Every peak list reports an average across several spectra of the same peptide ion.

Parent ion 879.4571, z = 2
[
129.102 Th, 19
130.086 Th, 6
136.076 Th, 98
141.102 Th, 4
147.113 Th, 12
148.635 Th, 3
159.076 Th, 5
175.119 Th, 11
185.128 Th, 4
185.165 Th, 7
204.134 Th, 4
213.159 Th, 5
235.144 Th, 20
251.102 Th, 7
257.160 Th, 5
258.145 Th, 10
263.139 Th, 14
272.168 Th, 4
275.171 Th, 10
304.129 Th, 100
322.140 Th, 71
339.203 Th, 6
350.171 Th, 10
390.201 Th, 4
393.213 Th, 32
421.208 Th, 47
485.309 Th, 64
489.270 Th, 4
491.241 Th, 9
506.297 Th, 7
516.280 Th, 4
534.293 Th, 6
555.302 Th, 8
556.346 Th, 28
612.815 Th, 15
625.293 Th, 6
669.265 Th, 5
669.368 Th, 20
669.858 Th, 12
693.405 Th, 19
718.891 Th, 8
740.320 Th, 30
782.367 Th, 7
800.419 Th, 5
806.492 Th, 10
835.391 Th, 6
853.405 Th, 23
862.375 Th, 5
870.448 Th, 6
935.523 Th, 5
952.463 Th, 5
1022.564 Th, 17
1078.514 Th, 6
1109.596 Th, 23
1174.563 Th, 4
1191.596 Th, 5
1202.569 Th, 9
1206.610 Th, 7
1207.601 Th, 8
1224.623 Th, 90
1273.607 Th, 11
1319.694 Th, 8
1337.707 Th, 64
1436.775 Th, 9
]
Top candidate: ASYVLN(+0.98)SSELHAPLQK
ID confidence: 99%
Theoretical neutral mass: 1756.8996 Da; Share of listed intensity explained: 84%; Backbone bonds with an ion: 13 of 15; Protein match: D-alanyl-D-alanine carboxypeptidase DacA (dacA, P0AEB2); Protein positions: 339-354; Species: Escherichia coli; Order not fixed by the main ion series: A1-S2, P13-L14
Fragment assignments: {"y1-18": 129.102, "y1-17": 130.086, "Y immonium": 136.076, "y1": 147.113, "b2": 159.076, "int(VL-28)": 185.165, "int(VL)": 213.159, "int(YV-28)": 235.144, "int(SY)": 251.102, "y2-18": 257.160, "y2-17": 258.145, "int(YV)": 263.139, "y2": 275.171, "b3-18": 304.129, "b3": 322.140, "int(PLQ)": 339.203, "int(SYV)": 350.171, "a4": 393.213, "b4": 421.208, "y4": 485.309, "a5": 506.297, "b5-18": 516.280, "b5": 534.293, "y10^2+": 555.302, "y5": 556.346, "y11^2+": 612.815, "y6": 693.405, "y13^2+": 718.891, "y14^2+": 800.419, "y7": 806.492, "parent-18^2+": 870.448, "y8": 935.523, "y9": 1022.564, "y10": 1109.596, "a11": 1174.563, "b11": 1202.569, "y11-18": 1206.610, "y11-17": 1207.601, "y11": 1224.623, "b12": 1273.607, "y12-18": 1319.694, "y12": 1337.707, "y13": 1436.775}

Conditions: The sample was prepared from Escherichia coli. Spectra were acquired by HCD fragmentation.